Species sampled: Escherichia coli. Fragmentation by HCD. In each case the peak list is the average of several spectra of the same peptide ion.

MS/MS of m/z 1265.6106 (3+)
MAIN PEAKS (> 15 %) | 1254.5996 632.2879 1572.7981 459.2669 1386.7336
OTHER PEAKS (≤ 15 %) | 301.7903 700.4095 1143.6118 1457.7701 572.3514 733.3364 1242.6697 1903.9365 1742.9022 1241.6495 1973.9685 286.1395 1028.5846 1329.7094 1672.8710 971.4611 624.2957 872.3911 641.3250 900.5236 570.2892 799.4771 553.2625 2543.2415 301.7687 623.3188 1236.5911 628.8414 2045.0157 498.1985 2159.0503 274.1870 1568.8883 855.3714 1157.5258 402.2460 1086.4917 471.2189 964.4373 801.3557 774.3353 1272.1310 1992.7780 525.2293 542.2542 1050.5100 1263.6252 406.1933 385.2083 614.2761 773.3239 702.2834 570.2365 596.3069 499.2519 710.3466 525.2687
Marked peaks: 286.1395 b3 +GEV, 385.2083 b4 +V, 499.2519 b5 +N, 570.2892 b6 +A, 641.3250 b7 +A, 801.3557 b8 +C[+57.0215], 872.3911 b9 +A, 971.4611 b10 +V, 1086.4917 b11 +N[+0.9840], 553.2625 b6-NH3, 623.3188 b7-H2O, 624.2957 b7-NH3, 855.3714 b9-NH3
Sequence: GEVVNAAC[+57.0215]AVN[+0.9840]MN[+0.9840]SVDQTVLLGQVRSATLGSDGKTSGS
Estimated confidence: probable, 90%
PTMs: carbamidomethylation on C8, deamidation on N11 and deamidation on N13
Molecular formula: C154H260N46O61S2
Order not shown by the fragments: G1-V3, M12-S38